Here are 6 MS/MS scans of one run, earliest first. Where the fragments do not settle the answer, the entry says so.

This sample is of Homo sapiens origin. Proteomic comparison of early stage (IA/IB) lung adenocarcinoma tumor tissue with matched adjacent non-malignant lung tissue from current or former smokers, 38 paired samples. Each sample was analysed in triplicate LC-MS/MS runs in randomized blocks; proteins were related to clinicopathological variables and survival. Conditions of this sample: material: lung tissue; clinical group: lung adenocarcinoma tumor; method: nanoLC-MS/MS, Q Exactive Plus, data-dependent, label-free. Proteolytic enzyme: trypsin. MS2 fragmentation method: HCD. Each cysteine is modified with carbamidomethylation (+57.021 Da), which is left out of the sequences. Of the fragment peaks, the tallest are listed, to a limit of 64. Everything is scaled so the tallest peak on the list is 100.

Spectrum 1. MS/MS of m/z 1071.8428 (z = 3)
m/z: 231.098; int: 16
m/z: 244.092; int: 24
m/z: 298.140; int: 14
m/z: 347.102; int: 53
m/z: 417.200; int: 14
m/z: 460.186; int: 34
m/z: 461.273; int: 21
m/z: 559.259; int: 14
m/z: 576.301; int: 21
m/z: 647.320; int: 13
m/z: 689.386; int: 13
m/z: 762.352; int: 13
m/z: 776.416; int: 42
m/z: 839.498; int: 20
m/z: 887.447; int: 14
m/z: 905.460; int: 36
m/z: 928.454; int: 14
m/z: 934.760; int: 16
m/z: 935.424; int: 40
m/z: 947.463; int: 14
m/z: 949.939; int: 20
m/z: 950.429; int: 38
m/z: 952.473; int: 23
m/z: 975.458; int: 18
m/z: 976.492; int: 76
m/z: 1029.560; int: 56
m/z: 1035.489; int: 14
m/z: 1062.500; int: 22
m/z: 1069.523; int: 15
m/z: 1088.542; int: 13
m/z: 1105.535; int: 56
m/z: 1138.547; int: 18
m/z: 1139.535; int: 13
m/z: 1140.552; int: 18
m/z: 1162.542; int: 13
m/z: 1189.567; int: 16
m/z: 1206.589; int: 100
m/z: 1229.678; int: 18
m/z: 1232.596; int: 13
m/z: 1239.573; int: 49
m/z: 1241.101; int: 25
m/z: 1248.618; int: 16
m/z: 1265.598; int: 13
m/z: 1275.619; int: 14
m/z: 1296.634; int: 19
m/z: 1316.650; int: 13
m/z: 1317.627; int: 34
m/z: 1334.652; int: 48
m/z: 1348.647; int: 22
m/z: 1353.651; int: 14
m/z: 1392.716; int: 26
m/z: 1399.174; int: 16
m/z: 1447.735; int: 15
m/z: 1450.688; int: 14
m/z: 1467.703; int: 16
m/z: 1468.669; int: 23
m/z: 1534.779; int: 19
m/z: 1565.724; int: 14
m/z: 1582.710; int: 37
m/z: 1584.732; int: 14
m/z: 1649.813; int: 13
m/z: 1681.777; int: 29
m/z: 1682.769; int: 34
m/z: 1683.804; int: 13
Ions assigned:
| m/z | ion |
|---|---|
| 1206.59 | y(11) |
| 976.49 | y(9) |
| 1105.54 | y(10) |
| 1334.65 | y(12) |
| 776.42 | y(7) |
| 905.46 | y(8) |
| 1317.63 | y(12)-NH3 |
| 1241.10 | y(23)++ |
| 1348.65 | y(25)++ |
| 461.27 | y(4) |
| 576.30 | y(5) |
| 1534.78 | y(14) |
| 1189.57 | y(11)-NH3 |
| 231.10 | internal TE |
| 1399.17 | y(26)++ |
| 1447.74 | y(13) |
| 887.45 | y(8)-H2O |
| 417.20 | b(4) |
| 298.14 | b(3)-H2O |
| 689.39 | y(6) |
| 1232.60 | y(23)-NH3++ |
| 1316.65 | y(12)-H2O |
Potential peptides:
1. LSDTTSQSN[+0.9840]STAKELDSLQTEAESLDNTVK (95%)
2. LSDTTSQ[+0.9840]SNSTAKELDSLQTEAESLDNTVK (5%)
Localization is not certain.

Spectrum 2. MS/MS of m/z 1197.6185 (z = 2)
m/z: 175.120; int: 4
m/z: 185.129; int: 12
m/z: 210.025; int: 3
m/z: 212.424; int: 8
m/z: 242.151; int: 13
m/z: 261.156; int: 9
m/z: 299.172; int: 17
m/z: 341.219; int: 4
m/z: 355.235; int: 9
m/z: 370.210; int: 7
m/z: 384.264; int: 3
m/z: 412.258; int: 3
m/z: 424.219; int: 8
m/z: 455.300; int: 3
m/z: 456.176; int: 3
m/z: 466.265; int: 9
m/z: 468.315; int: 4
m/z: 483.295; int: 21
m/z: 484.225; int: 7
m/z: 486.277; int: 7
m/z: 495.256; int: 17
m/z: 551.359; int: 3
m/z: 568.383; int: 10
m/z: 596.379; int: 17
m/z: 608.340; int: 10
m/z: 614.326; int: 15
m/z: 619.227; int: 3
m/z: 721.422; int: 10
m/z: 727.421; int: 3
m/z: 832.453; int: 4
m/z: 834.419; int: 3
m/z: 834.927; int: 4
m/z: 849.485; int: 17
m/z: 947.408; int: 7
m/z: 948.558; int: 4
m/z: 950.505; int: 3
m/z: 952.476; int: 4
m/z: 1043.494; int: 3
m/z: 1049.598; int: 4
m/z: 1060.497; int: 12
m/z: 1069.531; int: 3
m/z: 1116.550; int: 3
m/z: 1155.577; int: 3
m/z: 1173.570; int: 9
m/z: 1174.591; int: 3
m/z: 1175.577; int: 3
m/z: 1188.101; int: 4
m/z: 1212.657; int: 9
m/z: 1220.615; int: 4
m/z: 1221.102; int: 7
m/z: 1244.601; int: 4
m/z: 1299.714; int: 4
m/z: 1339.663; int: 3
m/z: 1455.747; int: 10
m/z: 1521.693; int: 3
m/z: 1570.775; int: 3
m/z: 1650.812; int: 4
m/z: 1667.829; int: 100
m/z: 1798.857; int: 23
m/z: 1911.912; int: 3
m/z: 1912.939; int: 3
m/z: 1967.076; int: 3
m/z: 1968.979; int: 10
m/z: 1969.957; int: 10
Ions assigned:
| m/z | ion |
|---|---|
| 1667.83 | y(14) |
| 1798.86 | y(15) |
| 483.30 | b(5) |
| 495.26 | y(4) |
| 299.17 | internal IQG |
| 849.49 | y(7) |
| 596.38 | b(6) |
| 242.15 | internal IQ |
| 185.13 | b(2) |
| 1968.98 | y(17) |
| 568.38 | a(6) |
| 721.42 | y(6) |
| 1455.75 | y(12) |
| 608.34 | y(5) |
| 1212.66 | y(10) |
| 466.27 | b(5)-NH3 |
| 261.16 | y(2) |
| 355.24 | internal IIQ |
| 424.22 | y(3) |
| 834.93 | y(14)++ iso1 |
| 1650.81 | y(14)-NH3 |
| 948.56 | y(8) |
| 1049.60 | y(9) |
| 832.45 | y(7)-NH3 |
| 341.22 | internal VQI |
| 1570.78 | y(13) |
| 412.26 | internal IIQG |
| 455.30 | a(5) |
| 834.42 | y(14)++ |
| 727.42 | b(7) |
| 456.18 | internal PDQN[+0.9840] |
Potential peptides:
1. AIIQGLMPDQN[+0.9840]YTVQIIAYNK (60%)
2. AIIQGLMPDQ[+0.9840]NYTVQIIAYNK (40%)
Localization is not certain.

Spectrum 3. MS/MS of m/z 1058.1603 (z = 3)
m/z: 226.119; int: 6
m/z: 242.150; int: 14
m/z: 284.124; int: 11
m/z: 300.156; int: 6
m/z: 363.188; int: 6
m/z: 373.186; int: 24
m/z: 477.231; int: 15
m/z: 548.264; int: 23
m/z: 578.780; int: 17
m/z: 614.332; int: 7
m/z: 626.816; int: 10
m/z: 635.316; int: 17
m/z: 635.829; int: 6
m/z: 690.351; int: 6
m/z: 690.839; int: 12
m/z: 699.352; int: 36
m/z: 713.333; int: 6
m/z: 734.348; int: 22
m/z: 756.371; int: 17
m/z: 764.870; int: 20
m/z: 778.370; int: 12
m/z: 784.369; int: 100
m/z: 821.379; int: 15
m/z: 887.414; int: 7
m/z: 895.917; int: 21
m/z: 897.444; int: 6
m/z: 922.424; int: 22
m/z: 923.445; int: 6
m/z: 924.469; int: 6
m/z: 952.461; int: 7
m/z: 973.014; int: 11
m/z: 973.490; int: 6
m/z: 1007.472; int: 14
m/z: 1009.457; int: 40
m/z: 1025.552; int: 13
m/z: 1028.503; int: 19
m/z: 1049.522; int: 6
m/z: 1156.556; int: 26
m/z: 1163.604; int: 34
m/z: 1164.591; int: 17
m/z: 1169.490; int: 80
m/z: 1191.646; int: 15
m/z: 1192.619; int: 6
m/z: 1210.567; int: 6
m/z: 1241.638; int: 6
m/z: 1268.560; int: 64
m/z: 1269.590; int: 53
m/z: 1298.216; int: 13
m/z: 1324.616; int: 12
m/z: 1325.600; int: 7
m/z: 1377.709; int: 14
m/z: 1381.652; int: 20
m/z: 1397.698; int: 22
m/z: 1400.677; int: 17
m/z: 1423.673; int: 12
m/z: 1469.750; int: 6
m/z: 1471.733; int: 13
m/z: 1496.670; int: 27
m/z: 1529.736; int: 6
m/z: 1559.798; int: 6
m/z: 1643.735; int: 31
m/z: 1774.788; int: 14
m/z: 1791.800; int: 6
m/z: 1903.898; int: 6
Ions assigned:
| m/z | ion |
|---|---|
| 784.37 | b(9) |
| 1169.49 | y(10) |
| 1268.56 | y(11) |
| 1009.46 | y(9) |
| 699.35 | b(14)++ |
| 1643.74 | y(14) |
| 1496.67 | y(13) |
| 1156.56 | b(12) |
| 373.19 | internal PFQ |
| 548.26 | y(5) |
| 1397.70 | b(14) |
| 734.35 | y(6) |
| 922.42 | y(8) |
| 895.92 | b(17)++ |
| 764.87 | b(15)++ |
| 1381.65 | y(12) |
| 1028.50 | b(11) |
| 756.37 | a(9) |
| 635.32 | b(13)++ |
| 578.78 | b(12)++ |
| 821.38 | y(7) |
| 477.23 | y(4) |
| 242.15 | internal QL |
| 1774.79 | y(15) |
| 690.84 | b(14)-NH3++ |
| 626.82 | b(13)-NH3++ |
| 952.46 | b(18)++ |
| 614.33 | internal PFQLQ |
| 887.41 | b(17)-NH3++ |
| 1210.57 | b(23)-H2O++ |
| 713.33 | b(8) |
| 363.19 | y(3) |
| 1903.90 | b(18) |
| 690.35 | b(14)-H2O++ |
Potential peptides:
1. SRGPGGNSAPFQLQMFDIVCSTSWANTDK selected as M+1 (90%)

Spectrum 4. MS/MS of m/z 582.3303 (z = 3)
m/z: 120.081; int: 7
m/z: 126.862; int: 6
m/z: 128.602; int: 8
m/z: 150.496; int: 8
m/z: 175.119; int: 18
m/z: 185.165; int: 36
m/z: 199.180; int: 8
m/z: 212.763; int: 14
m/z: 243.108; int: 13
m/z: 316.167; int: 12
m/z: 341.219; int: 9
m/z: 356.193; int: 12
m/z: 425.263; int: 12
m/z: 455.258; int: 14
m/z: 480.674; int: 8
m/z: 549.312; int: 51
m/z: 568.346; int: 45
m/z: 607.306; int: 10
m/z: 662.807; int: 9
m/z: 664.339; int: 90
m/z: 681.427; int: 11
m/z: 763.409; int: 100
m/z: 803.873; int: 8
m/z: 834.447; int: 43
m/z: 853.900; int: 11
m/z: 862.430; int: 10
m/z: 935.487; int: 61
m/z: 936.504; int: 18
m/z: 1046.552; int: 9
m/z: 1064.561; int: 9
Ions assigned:
| m/z | ion |
|---|---|
| 763.41 | y(6) |
| 664.34 | y(5) |
| 935.49 | y(8) |
| 549.31 | y(4) |
| 568.35 | b(5) |
| 834.45 | y(7) |
| 185.17 | a(2) |
| 175.12 | y(1) |
| 455.26 | b(4) |
| 243.11 | internal QN |
| 356.19 | internal QNI |
| 681.43 | b(6) |
| 341.22 | b(3) |
| 120.08 | immonium F |
Potential peptides:
1. LVQNIIQTAVDQFVR selected as M+1 (90%)

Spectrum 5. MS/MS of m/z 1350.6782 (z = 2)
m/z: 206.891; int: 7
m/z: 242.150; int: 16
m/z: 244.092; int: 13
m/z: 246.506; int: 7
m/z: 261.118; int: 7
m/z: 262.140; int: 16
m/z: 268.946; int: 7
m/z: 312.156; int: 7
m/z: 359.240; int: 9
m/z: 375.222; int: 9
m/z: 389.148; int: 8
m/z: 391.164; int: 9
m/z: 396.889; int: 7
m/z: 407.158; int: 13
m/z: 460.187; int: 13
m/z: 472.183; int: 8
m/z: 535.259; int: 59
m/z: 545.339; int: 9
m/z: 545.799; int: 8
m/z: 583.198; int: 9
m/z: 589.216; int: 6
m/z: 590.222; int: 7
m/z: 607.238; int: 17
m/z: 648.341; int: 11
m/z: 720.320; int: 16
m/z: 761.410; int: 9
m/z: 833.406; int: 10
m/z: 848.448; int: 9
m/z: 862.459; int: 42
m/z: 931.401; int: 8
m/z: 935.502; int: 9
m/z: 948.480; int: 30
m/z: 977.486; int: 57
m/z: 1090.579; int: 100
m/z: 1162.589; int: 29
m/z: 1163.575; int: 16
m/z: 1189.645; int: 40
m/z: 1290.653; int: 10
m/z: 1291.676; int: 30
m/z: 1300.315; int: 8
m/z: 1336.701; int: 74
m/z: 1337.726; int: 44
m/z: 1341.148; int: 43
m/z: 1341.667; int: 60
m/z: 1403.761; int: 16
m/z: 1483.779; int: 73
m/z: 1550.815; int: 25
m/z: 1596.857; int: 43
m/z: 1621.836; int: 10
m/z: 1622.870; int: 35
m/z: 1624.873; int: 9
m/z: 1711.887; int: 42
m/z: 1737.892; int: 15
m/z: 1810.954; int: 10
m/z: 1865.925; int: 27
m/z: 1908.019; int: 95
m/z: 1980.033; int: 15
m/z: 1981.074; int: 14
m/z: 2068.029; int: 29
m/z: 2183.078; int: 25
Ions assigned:
| m/z | ion |
|---|---|
| 1090.58 | y(10) |
| 1908.02 | y(17) |
| 1336.70 | y(12) |
| 1483.78 | y(13) |
| 1341.67 | prec-NH3++ |
| 977.49 | y(9) |
| 1341.15 | prec-H2O++ |
| 1596.86 | y(14) |
| 862.46 | y(8) |
| 1711.89 | y(15) |
| 1189.65 | y(11) |
| 2068.03 | y(18) |
| 2183.08 | y(19) |
| 242.15 | b(3) |
| 244.09 | internal QD |
| 1810.95 | y(16) |
| 391.16 | internal FQD |
| 359.24 | y(3) |
| 545.34 | y(5) |
| 761.41 | y(7) |
| 472.18 | internal DCPV |
| 312.16 | internal PVD |
Potential peptides:
1. AVAFQDCPVDLFFVLDTSESVALR selected as M+1 (90%)

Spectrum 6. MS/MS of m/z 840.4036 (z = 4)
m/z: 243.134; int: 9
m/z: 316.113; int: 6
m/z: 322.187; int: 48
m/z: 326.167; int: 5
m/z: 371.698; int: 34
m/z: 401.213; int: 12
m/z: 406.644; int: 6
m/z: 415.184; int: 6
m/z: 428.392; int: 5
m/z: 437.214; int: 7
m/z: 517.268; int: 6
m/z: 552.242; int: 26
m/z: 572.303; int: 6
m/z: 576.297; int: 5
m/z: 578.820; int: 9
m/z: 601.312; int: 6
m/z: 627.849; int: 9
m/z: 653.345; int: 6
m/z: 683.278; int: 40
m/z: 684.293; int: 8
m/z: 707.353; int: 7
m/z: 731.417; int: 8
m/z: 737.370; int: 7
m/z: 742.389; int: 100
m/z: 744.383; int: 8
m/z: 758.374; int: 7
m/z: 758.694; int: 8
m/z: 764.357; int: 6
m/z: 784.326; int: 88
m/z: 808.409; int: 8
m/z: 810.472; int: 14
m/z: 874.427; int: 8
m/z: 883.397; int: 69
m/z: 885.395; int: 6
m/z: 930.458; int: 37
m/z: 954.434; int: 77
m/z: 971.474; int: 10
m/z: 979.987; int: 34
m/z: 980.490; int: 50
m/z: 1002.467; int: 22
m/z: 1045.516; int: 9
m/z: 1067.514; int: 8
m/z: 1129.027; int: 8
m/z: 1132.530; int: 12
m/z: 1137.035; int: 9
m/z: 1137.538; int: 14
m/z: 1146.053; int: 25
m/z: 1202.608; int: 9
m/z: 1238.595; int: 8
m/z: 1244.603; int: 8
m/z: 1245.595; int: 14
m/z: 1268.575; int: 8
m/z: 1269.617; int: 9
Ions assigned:
| m/z | ion |
|---|---|
| 784.33 | y(6) |
| 954.43 | y(8) |
| 883.40 | y(7) |
| 980.49 | b(17)++ iso1 |
| 322.19 | y(2) |
| 683.28 | y(5) |
| 930.46 | b(16)++ |
| 979.99 | b(17)++ |
| 552.24 | y(4) |
| 1146.05 | b(20)++ |
| 1137.54 | y(10)-NH3 |
| 401.21 | b(10)+++ |
| 971.47 | b(17)-NH3++ |
| 1045.52 | b(18)++ |
| 243.13 | b(4)-H2O++ |
| 1137.04 | b(20)-H2O++ |
| 1202.61 | b(21)++ |
| 1067.51 | y(9) |
| 1268.58 | y(11) |
| 707.35 | b(12)-H2O++ |
| 437.21 | y(3) |
| 764.36 | b(20)+++ |
| 316.11 | internal DAE |
| 415.18 | internal DAEV |
| 601.31 | b(10)++ |
Potential peptides:
1. KKMDLIDLEDETIDAEVMNSLAVTMDDFR selected as M+1 (90%)